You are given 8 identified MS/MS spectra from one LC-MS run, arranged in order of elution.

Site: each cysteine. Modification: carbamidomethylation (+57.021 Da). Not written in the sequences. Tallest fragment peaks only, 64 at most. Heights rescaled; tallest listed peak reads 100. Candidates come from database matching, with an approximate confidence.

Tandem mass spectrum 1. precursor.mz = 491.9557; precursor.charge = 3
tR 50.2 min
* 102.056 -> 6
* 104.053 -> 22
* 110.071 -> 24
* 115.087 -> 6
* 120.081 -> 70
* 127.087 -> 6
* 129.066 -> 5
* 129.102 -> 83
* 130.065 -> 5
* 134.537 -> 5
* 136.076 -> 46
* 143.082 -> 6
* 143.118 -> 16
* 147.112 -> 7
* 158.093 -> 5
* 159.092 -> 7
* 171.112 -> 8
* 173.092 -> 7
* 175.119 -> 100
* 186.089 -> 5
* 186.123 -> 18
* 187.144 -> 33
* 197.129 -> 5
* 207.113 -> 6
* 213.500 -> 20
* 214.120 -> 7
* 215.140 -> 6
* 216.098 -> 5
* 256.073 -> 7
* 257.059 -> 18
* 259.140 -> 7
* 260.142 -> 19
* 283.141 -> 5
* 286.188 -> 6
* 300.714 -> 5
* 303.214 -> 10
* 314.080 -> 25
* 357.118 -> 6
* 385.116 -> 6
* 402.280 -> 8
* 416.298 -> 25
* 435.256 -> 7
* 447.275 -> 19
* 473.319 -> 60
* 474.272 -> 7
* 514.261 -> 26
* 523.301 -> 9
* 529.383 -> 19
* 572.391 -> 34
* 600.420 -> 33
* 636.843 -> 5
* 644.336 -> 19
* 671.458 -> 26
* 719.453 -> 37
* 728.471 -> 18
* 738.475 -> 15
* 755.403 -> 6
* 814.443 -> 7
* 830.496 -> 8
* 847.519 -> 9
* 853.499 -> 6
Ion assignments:
120.081	imm F
158.093	y1-NH3
175.119	y1
283.141	b3-H2O
286.188	y2-NH3
303.214	y2
402.280	y3
473.319	y4
514.261	b5
572.391	y5
719.453	y6
755.403	b7
830.496	y7-NH3
847.519	y7
Top candidate: DGKNVLQFVAVKR
Reliability: confident
Elemental formula: C66H112N20O18
Precursor error: -0.7 ppm
Intensity explained: 36%
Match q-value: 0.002

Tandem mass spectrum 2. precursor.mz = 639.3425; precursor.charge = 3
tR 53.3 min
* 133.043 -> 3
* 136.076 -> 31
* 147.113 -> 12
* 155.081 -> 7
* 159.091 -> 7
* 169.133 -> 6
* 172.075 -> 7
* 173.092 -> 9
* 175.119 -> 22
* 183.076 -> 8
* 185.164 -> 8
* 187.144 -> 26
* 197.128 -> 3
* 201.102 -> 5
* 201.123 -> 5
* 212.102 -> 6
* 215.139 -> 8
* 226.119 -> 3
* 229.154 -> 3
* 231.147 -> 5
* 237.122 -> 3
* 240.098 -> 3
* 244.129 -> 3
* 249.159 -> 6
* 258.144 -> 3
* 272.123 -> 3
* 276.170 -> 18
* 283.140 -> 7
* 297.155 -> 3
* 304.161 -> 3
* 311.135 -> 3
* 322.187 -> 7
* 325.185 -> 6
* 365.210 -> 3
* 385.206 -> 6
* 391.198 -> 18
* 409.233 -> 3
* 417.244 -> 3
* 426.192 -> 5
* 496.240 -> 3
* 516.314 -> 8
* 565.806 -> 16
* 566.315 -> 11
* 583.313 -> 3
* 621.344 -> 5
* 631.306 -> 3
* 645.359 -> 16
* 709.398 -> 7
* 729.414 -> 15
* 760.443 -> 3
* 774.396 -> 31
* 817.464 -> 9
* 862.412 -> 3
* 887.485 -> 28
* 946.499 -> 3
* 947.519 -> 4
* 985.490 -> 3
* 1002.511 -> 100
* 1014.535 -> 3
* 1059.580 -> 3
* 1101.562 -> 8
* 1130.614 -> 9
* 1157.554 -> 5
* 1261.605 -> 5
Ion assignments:
147.113	y1
173.092	a2
183.076	b2-H2O
240.098	b3-H2O
311.135	b4-H2O
409.233	y8^2
565.806	y11^2
760.443	y7
817.464	y8
946.499	y9
1059.580	y10
1130.614	y11
Top candidate: EAGAGTLSVAIEGPGKAM(+15.99)IK
Reliability: probable
Elemental formula: C82H142N22O28S
Precursor error: -1.5 ppm
Intensity explained: 14%
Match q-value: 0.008

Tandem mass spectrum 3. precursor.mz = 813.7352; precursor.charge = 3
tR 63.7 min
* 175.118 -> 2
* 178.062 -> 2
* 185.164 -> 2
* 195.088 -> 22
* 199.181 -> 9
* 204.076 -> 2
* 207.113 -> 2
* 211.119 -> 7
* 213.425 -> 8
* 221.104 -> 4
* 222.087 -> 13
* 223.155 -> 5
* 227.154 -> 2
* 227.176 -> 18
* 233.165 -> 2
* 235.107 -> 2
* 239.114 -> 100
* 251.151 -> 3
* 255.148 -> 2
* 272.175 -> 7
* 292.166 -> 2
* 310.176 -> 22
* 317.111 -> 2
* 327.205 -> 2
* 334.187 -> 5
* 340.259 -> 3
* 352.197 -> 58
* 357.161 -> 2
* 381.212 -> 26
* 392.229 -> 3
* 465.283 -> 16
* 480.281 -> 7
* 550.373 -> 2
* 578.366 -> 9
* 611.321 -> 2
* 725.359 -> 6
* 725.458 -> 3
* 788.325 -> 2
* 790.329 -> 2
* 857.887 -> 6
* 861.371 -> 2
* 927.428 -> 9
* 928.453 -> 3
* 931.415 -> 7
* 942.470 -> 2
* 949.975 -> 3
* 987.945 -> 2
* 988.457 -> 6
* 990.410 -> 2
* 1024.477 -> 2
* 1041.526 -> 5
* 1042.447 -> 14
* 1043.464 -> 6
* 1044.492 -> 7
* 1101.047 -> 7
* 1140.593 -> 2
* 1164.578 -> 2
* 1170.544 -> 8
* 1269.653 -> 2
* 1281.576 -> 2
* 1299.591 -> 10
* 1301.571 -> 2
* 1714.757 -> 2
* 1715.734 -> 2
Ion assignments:
199.181	internal-IL-CO
207.113	internal-FS-CO
211.119	a2
221.104	b2-H2O
223.155	internal-HI-CO
227.176	internal-IL
235.107	internal-FS
239.114	b2
251.151	internal-HI
292.166	y2-H2O
310.176	y2
317.111	internal-SDN
334.187	b3-H2O
340.259	internal-ILL
352.197	b3
381.212	y3
465.283	b4
480.281	y4
550.373	a5
578.366	b5
611.321	y5
725.359	y6
857.887	y15^2
927.428	y8
931.415	y16^2
987.945	y17^2
1041.526	b9
1042.447	y9
1044.492	y18^2
1101.047	y19^2
1140.593	b10
1170.544	y10
1269.653	b11
1281.576	y11-H2O
1299.591	y11
1714.757	y15
Top candidate: THILLFSDNVEKDSDNMVAYK
Reliability: confident
Elemental formula: C107H167N27O36S
Precursor error: +2.0 ppm
Intensity explained: 78%
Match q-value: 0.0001

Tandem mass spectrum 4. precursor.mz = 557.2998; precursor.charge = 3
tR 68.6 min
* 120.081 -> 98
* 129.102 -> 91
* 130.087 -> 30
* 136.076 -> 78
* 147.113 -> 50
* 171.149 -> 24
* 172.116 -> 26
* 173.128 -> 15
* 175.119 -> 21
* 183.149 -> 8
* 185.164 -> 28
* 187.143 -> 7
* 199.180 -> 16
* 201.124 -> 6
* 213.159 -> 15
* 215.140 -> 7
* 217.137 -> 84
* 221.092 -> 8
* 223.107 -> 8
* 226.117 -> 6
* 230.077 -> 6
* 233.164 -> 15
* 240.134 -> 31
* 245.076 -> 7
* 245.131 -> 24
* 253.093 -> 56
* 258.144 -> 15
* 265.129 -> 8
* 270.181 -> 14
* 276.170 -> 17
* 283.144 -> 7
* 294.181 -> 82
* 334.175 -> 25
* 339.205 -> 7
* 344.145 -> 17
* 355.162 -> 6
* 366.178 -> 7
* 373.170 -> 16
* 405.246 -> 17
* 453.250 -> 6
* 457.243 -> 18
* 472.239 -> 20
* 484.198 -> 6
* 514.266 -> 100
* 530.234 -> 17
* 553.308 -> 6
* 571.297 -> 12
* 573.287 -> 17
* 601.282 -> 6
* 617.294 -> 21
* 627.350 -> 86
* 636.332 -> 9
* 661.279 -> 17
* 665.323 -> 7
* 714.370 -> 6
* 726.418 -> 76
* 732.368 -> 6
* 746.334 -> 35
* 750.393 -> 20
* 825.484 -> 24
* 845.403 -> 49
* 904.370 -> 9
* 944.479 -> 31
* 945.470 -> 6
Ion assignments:
120.081	imm F
129.102	y1-H2O
130.087	y1-NH3
136.076	imm Y
147.113	y1
185.164	internal-VI-CO
213.159	internal-VI
217.137	a2
221.092	internal-GY
240.134	internal-EK-H2O
245.076	internal-DE
245.131	b2
258.144	internal-EK
270.181	internal-VIG
276.170	y2-H2O
294.181	y2
334.175	internal-IGY
344.145	internal-DEV
355.162	internal-EKD-H2O
373.170	internal-EKD
457.243	y3
472.239	internal-KDEV
514.266	y4
617.294	b5
627.350	y5
726.418	y6
746.334	b6
825.484	y7
845.403	b7
944.479	b8
Top candidate: MIEKDEVVVIGYFK
Reliability: confident
Elemental formula: C78H124N16O22S
Precursor error: -1.3 ppm
Intensity explained: 74%
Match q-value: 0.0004

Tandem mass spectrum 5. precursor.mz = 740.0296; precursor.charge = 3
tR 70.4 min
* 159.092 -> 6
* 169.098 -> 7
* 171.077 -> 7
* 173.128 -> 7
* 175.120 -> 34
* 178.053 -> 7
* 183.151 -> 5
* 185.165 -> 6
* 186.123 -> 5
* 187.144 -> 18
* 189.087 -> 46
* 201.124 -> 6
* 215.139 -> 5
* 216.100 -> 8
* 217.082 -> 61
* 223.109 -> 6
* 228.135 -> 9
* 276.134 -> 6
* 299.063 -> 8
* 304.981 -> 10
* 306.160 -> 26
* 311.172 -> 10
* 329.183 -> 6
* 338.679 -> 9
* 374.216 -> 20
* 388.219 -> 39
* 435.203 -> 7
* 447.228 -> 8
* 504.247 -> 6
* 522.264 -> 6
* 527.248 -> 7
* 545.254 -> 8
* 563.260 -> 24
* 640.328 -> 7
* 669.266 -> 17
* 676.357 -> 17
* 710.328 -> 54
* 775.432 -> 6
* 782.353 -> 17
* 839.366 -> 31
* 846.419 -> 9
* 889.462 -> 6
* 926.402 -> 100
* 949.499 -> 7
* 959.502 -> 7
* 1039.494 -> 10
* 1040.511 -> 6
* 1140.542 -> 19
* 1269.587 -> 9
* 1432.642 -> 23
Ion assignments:
173.128	internal-IS-CO
175.120	y1
187.144	internal-TI-CO
189.087	a2
201.124	internal-IS
215.139	internal-TI
216.100	internal-NT
217.082	b2
228.135	internal-IN
276.134	internal-FQ
306.160	y2
311.172	internal-INT-H2O
329.183	internal-INT
435.203	y3
527.248	b5-H2O
545.254	b5
563.260	y4
640.328	b6-H2O
710.328	y5
839.366	y6
926.402	y7
949.499	b8
1039.494	y8
1140.542	y9
1269.587	y10
1432.642	y11
Top candidate: SEINTIKYETISEFQEMR
Reliability: confident
Elemental formula: C96H152N24O34S
Precursor error: +2.1 ppm
Intensity explained: 70%
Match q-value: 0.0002

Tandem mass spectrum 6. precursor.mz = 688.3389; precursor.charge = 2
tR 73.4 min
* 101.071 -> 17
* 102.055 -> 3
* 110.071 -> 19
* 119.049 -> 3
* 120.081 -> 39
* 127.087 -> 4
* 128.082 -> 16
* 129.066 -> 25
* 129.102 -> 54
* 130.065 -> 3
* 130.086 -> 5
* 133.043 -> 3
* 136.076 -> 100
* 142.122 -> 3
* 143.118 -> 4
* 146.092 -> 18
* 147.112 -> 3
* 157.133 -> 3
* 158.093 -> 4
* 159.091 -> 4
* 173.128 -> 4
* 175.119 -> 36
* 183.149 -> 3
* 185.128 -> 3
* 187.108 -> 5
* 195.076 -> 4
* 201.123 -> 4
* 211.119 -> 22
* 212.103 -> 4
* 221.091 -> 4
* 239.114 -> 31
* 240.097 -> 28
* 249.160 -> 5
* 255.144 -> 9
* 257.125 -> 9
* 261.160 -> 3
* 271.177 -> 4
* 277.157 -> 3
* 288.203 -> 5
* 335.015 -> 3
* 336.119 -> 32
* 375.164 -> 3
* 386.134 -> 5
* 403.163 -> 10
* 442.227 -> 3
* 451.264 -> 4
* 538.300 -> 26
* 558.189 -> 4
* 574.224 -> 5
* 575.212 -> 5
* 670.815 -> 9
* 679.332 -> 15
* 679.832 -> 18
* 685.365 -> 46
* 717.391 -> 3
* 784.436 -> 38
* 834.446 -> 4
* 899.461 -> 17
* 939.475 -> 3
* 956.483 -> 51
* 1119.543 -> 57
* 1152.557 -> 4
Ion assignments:
101.071	a1
120.081	imm F
136.076	imm Y
158.093	y1-NH3
175.119	y1
221.091	internal-YG
239.114	b2-H2O
240.097	b2-NH3
249.160	internal-YI-CO
257.125	b2
271.177	y2-NH3
277.157	internal-YI
288.203	y2
336.119	internal-YGD
403.163	b3-NH3
451.264	y3
538.300	y4
574.224	b5-H2O
575.212	b5-NH3
679.332	precursor-H2O^2
679.832	precursor-H2O^2 iso1
685.365	y5
784.436	y6
899.461	y7
956.483	y8
1119.543	y9
Top candidate: QQYGDVFSYIR
Reliability: confident
Elemental formula: C63H90N16O19
Precursor error: +4.7 ppm
Intensity explained: 69%
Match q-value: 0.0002

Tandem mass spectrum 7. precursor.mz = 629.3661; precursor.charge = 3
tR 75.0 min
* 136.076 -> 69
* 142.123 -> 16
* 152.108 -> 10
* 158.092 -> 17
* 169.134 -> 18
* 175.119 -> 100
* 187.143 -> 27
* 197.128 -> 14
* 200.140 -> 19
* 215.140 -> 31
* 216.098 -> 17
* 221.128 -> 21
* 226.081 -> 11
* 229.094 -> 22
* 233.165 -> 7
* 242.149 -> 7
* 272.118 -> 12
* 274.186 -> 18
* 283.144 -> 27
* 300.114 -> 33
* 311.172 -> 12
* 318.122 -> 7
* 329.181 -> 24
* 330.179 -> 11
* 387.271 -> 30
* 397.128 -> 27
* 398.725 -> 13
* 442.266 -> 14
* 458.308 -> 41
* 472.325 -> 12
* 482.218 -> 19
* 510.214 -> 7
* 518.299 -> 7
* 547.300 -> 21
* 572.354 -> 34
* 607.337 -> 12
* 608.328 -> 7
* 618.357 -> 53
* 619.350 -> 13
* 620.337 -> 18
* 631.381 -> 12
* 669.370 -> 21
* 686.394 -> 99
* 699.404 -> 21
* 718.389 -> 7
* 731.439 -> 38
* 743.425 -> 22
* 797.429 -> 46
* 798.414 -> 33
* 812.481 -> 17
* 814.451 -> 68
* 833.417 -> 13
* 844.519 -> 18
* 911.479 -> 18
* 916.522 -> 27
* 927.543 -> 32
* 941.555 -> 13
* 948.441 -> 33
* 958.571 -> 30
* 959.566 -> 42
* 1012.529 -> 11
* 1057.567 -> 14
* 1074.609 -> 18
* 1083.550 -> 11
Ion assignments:
158.092	y1-NH3
175.119	y1
187.143	a2
197.128	b2-H2O
215.140	b2
216.098	internal-TN
229.094	internal-NN
242.149	internal-LQ
274.186	y2
311.172	b3-H2O
329.181	b3
387.271	y3
442.266	b4
458.308	y4
518.299	internal-KELF
572.354	y5
669.370	y6-NH3
686.394	y6
699.404	b6
797.429	y7-NH3
812.481	b7
814.451	y7
927.543	y8
941.555	b8-H2O
959.566	b8
1057.567	y9-NH3
1074.609	y9
Top candidate: LTNLKELFLQNNALVR
Reliability: confident
Elemental formula: C85H144N24O24
Precursor error: -1.1 ppm
Intensity explained: 52%
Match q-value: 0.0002

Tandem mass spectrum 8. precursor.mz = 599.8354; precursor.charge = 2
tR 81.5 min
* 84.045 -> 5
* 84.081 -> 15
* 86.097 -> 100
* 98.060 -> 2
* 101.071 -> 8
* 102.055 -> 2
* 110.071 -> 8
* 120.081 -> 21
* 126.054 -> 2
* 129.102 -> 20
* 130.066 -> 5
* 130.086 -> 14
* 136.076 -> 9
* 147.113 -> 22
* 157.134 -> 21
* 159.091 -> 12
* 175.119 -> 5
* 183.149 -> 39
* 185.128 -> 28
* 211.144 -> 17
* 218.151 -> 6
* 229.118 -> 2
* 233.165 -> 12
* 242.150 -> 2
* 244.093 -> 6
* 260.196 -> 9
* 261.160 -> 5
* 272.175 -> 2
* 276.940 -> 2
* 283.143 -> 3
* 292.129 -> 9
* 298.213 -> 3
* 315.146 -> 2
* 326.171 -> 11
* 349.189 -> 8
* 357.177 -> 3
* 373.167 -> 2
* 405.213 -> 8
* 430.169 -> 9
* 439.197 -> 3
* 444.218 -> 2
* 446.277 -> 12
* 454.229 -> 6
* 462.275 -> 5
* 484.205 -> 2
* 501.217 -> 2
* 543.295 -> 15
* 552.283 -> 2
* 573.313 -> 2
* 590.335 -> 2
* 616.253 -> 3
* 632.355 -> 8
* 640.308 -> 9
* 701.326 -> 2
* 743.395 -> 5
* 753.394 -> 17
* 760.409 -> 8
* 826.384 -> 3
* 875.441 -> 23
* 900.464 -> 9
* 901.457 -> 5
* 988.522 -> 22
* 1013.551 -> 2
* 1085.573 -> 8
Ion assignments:
84.045	imm Q-NH3
84.081	imm K-NH3
86.097	imm L/I
101.071	imm Q
129.102	y1-H2O
130.086	y1-NH3
147.113	y1
159.091	imm W
183.149	a2
211.144	b2
229.118	internal-LD
244.093	internal-DQ
260.196	y2
315.146	internal-QW
326.171	internal-PLD
357.177	internal-LDQ
373.167	internal-WW
430.169	internal-DQW
446.277	y3
454.229	internal-PLDQ
543.295	y8^2
616.253	internal-DQWW
632.355	y4
640.308	internal-PLDQW
743.395	y5-NH3
753.394	b6
760.409	y5
826.384	internal-PLDQWW
875.441	y6
988.522	y7
1085.573	y8
Top candidate: LPLDQWWLK
Reliability: confident
Elemental formula: C60H87N13O13
Precursor error: +1.3 ppm
Intensity explained: 69%
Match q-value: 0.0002

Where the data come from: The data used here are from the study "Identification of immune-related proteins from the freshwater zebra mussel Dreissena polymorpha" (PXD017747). Origin (species): Dreissena polymorpha. The peptides result from digestion with trypsin. Acquired on Q Exactive HF.